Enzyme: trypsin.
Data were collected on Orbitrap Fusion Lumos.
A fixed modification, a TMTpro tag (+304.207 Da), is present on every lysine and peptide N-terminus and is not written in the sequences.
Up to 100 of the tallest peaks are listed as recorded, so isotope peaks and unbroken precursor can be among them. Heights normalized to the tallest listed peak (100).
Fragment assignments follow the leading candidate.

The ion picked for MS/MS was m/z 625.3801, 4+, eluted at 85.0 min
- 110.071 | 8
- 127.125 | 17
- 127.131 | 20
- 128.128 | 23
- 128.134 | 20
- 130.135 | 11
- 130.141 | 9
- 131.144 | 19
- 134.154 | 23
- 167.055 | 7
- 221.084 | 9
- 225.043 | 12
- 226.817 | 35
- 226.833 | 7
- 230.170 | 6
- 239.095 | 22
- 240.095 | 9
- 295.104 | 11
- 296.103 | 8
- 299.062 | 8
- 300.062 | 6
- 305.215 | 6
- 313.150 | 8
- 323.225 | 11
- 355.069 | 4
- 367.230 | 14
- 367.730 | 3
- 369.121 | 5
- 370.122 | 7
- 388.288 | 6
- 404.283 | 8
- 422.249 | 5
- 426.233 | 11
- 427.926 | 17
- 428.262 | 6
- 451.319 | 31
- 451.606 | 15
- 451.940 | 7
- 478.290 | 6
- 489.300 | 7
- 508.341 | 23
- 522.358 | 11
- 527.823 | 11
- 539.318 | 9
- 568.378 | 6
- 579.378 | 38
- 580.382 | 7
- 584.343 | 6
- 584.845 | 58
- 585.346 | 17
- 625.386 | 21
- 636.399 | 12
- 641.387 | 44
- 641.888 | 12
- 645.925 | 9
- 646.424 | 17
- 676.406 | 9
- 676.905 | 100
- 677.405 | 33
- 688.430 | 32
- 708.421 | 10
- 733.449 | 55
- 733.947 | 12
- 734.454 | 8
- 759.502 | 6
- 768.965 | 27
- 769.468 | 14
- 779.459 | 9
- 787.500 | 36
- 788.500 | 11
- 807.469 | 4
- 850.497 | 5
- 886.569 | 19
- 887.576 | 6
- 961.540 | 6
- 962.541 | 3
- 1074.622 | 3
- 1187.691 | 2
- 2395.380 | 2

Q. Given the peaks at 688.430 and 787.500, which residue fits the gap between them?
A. Peak-to-peak difference 99.070; matches valine (V), residue mass 99.068.

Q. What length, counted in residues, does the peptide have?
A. 22 amino acid residues.

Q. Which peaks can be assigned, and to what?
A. 127.125 = reporter ion, 127.131 = reporter ion, 128.128 = reporter ion, 128.134 = reporter ion, 130.135 = reporter ion, 130.141 = reporter ion, 131.144 = reporter ion, 134.154 = reporter ion, 305.215 = intact tag, 313.150 = int PGSA, 367.230 = y5²⁺, 367.730 = y5²⁺ M+1, 404.283 = b1, 426.233 = int PGSAI, 451.319 = y1, 508.341 = y2, 539.318 = int PGSAIL, 579.378 = y3, 580.382 = y3 M+1, 636.399 = y4, 688.430 = b5, 733.449 = y5, 734.454 = y5 M+1, 759.502 = a6, 787.500 = b6, 788.500 = b6 M+1, 886.569 = b7, 887.576 = b7 M+1, 961.540 = y8, 962.541 = y8 M+1, 1074.622 = y9

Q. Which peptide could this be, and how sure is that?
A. VLGGGVVPGSAILIGGNPGAGK (prob. 0.99)

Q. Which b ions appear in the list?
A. b1, b5, b6 and b7.